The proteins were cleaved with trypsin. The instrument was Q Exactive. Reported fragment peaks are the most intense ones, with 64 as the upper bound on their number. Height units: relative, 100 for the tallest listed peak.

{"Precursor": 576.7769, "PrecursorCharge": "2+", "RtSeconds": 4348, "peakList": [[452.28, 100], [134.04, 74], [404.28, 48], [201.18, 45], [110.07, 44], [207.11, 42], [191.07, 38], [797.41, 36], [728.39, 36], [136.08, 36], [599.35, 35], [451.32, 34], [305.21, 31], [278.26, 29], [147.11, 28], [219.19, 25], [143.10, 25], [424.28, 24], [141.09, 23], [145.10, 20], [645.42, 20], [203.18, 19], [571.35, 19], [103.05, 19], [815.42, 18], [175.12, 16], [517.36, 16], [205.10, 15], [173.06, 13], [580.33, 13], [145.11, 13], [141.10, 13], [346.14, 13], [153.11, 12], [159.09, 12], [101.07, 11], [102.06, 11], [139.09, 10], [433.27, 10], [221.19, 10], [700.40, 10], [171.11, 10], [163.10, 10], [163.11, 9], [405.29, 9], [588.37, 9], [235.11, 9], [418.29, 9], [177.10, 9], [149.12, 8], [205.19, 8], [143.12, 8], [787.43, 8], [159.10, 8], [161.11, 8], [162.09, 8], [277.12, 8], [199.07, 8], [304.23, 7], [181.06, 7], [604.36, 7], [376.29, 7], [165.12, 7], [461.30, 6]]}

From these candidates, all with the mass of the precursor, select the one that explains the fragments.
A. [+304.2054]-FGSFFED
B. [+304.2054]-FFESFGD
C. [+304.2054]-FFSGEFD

The answer is B.

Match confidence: firm, 98%
Peak assignments: b(1) (452.28) | y(1) (134.04) | y(2) (191.07) | b(4)-H2O (797.41) | b(3) (728.39) | b(2) (599.35) | tag ion (305.21) | a(1) (424.28) | a(2) (571.35) | b(4) (815.42) | y(2)-H2O (173.06) | imm E (102.06) | a(3) (700.40) | a(4) (787.43)